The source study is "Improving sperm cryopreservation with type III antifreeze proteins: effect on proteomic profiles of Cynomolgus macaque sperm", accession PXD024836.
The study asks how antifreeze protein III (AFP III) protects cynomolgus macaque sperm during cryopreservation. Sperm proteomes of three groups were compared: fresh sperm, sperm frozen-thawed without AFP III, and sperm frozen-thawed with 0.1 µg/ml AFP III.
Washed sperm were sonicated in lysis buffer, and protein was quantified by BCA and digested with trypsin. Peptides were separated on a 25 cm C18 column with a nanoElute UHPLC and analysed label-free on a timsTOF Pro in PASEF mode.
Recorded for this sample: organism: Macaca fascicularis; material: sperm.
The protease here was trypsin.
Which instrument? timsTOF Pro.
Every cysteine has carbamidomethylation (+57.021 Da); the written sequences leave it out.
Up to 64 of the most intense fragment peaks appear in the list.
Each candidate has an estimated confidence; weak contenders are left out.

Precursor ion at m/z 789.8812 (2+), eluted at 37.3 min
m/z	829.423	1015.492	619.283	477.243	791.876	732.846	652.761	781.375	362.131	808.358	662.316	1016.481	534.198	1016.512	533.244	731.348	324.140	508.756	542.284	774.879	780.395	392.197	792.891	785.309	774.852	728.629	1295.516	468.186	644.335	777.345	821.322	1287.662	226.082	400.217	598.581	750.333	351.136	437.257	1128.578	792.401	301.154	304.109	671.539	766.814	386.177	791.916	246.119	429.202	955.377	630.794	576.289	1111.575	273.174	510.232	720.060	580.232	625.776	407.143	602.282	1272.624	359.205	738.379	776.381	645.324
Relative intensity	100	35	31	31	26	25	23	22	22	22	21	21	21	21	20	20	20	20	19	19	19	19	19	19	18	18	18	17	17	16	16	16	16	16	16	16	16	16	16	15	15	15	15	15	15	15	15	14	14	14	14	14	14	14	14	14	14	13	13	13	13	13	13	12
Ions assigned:
m/z 829.423: y7
m/z 1015.492: y8 +W
m/z 1128.578: y9 +I
m/z 750.333: b6
m/z 1111.575: y9-17
m/z 362.131: b3-18
m/z 781.375: precursor-17(2+)
Leading candidate: YESAIWGPLHYSR [0.30]
Observed mass: 1577.748 Da